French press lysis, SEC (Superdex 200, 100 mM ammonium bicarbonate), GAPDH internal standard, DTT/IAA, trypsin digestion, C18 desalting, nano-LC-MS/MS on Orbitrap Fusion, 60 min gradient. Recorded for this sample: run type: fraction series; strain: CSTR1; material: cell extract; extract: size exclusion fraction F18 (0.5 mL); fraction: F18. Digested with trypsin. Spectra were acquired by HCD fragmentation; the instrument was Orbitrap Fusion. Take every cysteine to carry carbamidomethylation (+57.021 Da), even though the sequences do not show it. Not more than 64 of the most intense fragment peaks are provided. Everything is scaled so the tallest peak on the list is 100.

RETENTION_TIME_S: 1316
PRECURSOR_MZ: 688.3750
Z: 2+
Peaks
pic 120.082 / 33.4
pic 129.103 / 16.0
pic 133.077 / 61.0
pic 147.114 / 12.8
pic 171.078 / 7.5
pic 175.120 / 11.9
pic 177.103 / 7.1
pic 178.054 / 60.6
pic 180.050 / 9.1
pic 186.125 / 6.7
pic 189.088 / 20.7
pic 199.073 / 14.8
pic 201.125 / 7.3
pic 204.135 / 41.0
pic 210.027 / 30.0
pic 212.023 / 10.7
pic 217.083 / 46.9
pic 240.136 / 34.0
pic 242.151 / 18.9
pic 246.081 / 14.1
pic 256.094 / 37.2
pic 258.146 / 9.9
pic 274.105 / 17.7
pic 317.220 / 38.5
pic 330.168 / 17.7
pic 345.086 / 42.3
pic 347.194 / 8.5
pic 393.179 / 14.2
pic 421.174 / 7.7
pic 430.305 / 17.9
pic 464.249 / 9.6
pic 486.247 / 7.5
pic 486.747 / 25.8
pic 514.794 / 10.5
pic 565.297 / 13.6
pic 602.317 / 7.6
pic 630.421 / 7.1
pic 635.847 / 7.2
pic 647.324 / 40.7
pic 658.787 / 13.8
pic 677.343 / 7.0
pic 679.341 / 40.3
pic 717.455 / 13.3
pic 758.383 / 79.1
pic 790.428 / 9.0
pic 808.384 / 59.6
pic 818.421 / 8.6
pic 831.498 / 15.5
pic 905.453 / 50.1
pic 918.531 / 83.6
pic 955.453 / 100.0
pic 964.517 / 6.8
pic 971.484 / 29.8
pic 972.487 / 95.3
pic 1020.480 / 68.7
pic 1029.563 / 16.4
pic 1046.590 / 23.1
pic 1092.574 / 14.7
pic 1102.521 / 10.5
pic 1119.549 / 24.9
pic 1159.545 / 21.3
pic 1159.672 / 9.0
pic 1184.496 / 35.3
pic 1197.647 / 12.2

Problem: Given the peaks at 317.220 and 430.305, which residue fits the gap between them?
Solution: The gap is 113.085, which matches leucine or isoleucine (L/I), residue mass 113.084.

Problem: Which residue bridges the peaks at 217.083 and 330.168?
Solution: The observed gap, 113.085, agrees with the residue mass of leucine or isoleucine (L/I), 113.084.

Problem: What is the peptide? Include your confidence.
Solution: TDLQSNSSLIIGK
Est. probability: 99%
Next best: none found

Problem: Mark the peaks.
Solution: {"y1-H2O": 129.103, "y1": 147.114, "y2-H2O": 186.125, "a2": 189.088, "b2-H2O": 199.073, "y2": 204.135, "b2": 217.083, "y3": 317.220, "b3": 330.168, "y4": 430.305, "y10-H2O²⁺": 514.794, "y6": 630.421, "y7": 717.455, "y8": 831.498, "y9": 918.531, "y10-NH3": 1029.563, "y10": 1046.590, "y11": 1159.672}
Further peaks fit a co-eluting peptide: DTGFFENTTTSR/2 at m/z 688.31, with y1 175.120, b3 274.105, b4 421.174, y4 464.249, y5 565.297, y6 679.341, y7 808.384, y8 955.453, y9 1102.521, y10 1159.545